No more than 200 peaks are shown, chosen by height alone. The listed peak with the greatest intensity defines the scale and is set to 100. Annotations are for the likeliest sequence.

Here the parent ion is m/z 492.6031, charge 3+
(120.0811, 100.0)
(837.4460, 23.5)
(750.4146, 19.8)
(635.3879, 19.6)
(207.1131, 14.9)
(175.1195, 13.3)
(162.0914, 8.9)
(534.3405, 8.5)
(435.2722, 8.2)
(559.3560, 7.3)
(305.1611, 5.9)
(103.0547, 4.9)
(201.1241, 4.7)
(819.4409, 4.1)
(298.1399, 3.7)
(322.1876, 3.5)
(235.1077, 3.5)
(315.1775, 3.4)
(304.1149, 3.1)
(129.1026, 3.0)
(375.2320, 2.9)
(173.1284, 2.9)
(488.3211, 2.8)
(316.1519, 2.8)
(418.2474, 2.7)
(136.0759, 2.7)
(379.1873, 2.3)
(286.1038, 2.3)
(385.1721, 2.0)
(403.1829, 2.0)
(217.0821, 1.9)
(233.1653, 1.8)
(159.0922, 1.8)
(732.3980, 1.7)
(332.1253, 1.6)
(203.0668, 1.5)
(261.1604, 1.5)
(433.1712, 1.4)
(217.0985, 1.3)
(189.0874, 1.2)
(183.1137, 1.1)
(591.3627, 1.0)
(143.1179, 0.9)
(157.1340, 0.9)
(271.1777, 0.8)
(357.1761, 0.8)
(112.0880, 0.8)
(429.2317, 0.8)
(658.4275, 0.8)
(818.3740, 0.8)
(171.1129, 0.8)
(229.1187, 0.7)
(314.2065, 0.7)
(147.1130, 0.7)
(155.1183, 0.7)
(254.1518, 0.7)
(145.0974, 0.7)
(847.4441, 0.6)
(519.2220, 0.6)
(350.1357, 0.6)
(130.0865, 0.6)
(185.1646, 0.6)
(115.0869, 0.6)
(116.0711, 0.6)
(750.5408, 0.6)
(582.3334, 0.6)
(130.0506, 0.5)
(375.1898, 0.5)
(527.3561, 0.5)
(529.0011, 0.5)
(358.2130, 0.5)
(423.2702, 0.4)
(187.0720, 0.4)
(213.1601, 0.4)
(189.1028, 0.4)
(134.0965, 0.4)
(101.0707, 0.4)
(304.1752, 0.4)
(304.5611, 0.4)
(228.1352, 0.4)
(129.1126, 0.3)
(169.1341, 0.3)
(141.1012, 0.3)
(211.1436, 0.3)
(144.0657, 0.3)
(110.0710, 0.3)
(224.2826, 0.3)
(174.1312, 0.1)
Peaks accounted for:
175.1195,y1 +R
375.2320,y3 +SI
488.3211,y4 +L
559.3560,y5 +A
658.4275,y6 +V
519.2220,b4
818.3740,b7 +LDA
271.1777,y2-NH3
358.2130,y3-NH3
112.0880,R-NH3 immonium
129.1126,R immonium
Hits: {"M(+15.99)NKELDAVALSIR": "fairly high, 90%"}
Mods: oxidation on M1
Monoisotopic mass: 1474.7814 Da
Error: +4.1 ppm
Intensity explained: 9%
Bond coverage: 6 of 12
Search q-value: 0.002
Order not fixed by the main ion series: M1-E4, L5-A7, S11-I12
Apparently also in the isolation window: FSDTVIFR (2+), giving b2 235.1077, y2 322.1876, b3 350.1357, y3 435.2722, y4 534.3405, y5 635.3879, y6 750.4146, y7 837.4460

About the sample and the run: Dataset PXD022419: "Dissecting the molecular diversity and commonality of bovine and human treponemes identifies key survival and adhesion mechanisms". Experimental condition: organism: Treponema pedis; material: cell pellet. Protein cleavage by trypsin. Instrument of acquisition: Q Exactive.